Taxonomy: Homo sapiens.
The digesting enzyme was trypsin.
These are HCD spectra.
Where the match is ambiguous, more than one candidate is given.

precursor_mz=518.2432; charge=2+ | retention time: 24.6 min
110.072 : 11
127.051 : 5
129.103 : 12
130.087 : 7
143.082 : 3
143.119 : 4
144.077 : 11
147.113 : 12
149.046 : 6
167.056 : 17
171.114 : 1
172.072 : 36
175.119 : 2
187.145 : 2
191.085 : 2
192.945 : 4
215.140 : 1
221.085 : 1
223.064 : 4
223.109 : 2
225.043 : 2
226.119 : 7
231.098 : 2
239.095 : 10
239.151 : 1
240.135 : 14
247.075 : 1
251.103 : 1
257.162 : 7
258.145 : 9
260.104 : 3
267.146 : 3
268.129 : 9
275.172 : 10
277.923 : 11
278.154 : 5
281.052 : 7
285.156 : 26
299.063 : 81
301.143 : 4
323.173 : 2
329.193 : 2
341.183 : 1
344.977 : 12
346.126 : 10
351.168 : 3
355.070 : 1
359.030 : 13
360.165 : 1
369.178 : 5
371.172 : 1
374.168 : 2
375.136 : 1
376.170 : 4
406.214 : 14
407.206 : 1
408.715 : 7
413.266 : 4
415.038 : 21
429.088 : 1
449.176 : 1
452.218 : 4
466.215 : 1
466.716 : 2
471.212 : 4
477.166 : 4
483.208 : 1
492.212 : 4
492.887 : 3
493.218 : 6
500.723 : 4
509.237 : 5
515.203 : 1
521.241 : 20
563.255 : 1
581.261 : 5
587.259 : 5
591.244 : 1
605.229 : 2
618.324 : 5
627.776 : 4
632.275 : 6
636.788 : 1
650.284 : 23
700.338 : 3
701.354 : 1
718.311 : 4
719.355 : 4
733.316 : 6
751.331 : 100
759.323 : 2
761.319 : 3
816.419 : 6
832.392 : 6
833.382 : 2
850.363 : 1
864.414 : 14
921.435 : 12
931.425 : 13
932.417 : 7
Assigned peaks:
m/z 147.113: y1
m/z 275.172: y2
m/z 406.214: y3
m/z 521.241: y4
m/z 650.284: y5
m/z 751.331: y6
m/z 376.170: y6++
m/z 864.414: y7
m/z 921.435: y8
m/z 172.072: b2
m/z 285.156: b3
m/z 761.319: b7
m/z 129.103: y1-H2O
m/z 130.087: y1-NH3
m/z 258.145: y2-NH3
m/z 632.275: y5-H2O
m/z 733.316: y6-H2O
m/z 452.218: y8-H2O++
m/z 267.146: b3-H2O
m/z 268.129: b3-NH3
m/z 369.178: b4-NH3
m/z 144.077: a2
m/z 257.162: a3
m/z 509.237: parent-H2O++
m/z 143.119: int GL-CO
m/z 171.114: int GL
m/z 187.145: int LT-CO
m/z 215.140: int LT
m/z 231.098: int TE
m/z 247.075: int DM
m/z 346.126: int TED
m/z 375.136: int DMQ
m/z 477.166: int TEDM
Sequence: NGLTEDMQK
Estimated confidence: near certain, 99%
Modified residues: none
Molecular formula: C41H70N12O17S
Explained intensity: 51%
Protein's organism: Homo sapiens
Observed mass: 1034.472 Da
Order taken from the database: none